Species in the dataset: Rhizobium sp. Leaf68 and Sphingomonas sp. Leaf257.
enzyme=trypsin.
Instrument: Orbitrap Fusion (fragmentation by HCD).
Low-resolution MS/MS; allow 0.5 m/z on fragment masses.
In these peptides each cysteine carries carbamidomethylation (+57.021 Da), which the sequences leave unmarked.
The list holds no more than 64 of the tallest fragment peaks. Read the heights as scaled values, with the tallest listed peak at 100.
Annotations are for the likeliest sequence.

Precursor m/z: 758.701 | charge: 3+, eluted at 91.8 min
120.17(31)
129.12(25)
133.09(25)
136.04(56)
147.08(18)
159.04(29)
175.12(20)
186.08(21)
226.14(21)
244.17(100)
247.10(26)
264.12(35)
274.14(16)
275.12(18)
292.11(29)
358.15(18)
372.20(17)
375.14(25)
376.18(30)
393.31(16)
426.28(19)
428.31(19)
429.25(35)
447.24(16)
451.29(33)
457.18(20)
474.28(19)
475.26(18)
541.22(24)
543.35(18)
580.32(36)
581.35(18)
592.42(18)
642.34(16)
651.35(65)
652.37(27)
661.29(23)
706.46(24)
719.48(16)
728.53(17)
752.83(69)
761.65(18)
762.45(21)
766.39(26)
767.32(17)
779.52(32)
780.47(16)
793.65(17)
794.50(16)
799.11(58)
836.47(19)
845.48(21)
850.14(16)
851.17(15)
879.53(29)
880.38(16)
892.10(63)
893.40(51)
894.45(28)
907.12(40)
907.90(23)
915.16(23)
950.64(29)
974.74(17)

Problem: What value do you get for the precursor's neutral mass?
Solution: It is 2273.081 Da, since (m/z − 1.00728) × 3 gives that value.

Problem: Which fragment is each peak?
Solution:
* 244.17 = y2
* 752.83 = p-H2O³⁺
* 892.10 = y16²⁺
* 799.11 = y15²⁺
* 136.04 = imm. Y
* 264.12 = a2
* 779.52 = y7
* 376.18 = b3-NH3
* 950.64 = b17-H2O²⁺
* 292.11 = b2
* 159.04 = imm. W
* 375.14 = b3-H2O
* 129.12 = y1-H2O
* 706.46 = y13²⁺
* 661.29 = b5-NH3
* 226.14 = y2-H2O
* 845.48 = b7-H2O
* 428.31 = y4
* 474.28 = b4-H2O
* 592.42 = y11²⁺
* 543.35 = y5
* 275.12 = b2-NH3
* 147.08 = y1
* 274.14 = b2-H2O
* 642.34 = y6
* 393.31 = b3
* 780.47 = y7 isotope

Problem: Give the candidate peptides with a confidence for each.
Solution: QYTVWGQVESGMEHVDALPK [confident]

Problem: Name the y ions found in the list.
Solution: y1, y2, y4, y5, y6, y7, y11, y13, y15 and y16.

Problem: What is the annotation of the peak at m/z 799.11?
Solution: That peak, m/z 799.11, is y15²⁺: the last 15 residues (GQVESGMEHVDALPK), charge 2+.